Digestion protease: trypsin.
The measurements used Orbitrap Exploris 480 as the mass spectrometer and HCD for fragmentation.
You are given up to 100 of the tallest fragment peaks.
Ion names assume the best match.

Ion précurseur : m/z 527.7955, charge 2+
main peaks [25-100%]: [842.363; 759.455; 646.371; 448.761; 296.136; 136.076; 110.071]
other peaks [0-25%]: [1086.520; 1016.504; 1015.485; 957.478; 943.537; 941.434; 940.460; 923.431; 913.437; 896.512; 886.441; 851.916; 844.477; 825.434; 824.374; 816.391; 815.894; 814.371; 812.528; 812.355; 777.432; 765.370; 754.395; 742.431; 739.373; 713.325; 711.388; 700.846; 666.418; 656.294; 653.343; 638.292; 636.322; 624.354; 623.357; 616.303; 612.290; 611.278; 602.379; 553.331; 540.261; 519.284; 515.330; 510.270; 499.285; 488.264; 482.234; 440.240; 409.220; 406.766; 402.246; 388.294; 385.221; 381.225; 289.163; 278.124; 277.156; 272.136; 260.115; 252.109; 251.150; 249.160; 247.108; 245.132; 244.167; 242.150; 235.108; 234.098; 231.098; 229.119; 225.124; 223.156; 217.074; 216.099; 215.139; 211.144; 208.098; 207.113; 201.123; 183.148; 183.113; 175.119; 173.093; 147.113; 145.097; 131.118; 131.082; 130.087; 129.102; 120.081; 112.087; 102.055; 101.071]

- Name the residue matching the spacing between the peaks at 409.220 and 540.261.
  The gap amounts to 131.041; the matching residue is methionine (M) at residue mass 131.040.

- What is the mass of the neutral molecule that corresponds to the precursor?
  The neutral mass is 1053.576 Da, from (m/z − 1.00728) × 2.

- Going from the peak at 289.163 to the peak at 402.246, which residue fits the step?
  gap=113.083; residue=leucine or isoleucine (L/I); residue mass=113.084

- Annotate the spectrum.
  m/z 175.119: y1+
m/z 289.163: y2+
m/z 402.246: y3+
m/z 515.330: y4+
m/z 646.371: y5+
m/z 759.455: y6+
m/z 896.512: y7+
m/z 448.761: y7++
m/z 499.285: y8++
m/z 296.136: b3+
m/z 409.220: b4+
m/z 540.261: b5+
m/z 653.343: b6+
m/z 272.136: y2-NH3+
m/z 385.221: y3-NH3+
m/z 742.431: y6-NH3+
m/z 278.124: b3-H2O+
m/z 131.082: a2+
m/z 381.225: a4+
m/z 519.284: parent-NH3++
m/z 223.156: internal-HI-CO
m/z 245.132: internal-IM
m/z 251.150: internal-HI
m/z 110.071: immonium H
m/z 112.087: immonium R-NH3

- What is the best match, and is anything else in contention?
  GTHIMIINR
Reliability: 0.99

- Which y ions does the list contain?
  y1, y2, y3, y4, y5, y6, y7 and y8.

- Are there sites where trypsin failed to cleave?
  Count: 0.